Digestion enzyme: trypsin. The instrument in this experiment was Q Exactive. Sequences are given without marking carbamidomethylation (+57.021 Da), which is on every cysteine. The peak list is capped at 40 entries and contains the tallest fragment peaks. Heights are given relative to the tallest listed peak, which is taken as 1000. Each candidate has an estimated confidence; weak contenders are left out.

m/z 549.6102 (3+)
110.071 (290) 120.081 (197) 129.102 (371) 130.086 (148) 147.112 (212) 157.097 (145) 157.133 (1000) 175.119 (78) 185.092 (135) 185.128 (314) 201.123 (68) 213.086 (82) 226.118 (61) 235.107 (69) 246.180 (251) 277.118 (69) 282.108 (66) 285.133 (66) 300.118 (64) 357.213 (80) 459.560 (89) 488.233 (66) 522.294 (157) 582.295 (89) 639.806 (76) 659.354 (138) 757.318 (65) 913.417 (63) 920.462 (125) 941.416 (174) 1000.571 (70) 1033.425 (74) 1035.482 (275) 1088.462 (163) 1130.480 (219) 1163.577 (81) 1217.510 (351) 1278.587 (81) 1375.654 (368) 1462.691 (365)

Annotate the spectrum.
147.112 (y1 +K), 246.180 (y2 +V), 522.294 (y4 +FE), 659.354 (y5 +H), 920.462 (y7 +NF), 1035.482 (y8 +D), 1163.577 (y9 +K), 582.295 (y9++), 1278.587 (y10 +D), 639.806 (y10++), 1375.654 (y11 +P), 1462.691 (y12 +S), 488.233 (y12+++), 185.128 (b2 +AI), 129.102 (y1-H2O), 130.086 (y1-NH3), 357.213 (y3-H2O), 157.133 (a2), 157.097 (int(SP-CO)), 185.092 (int(SP)), 201.123 (int(IS)), 213.086 (int(PD)), 277.118 (int(FE)), 282.108 (int(SPD-H2O)), 285.133 (int(FH)), 300.118 (int(SPD)), 110.071 (Imm-H), 120.081 (Imm-F)

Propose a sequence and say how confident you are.
1. AISPDKDNFHFEVK 99%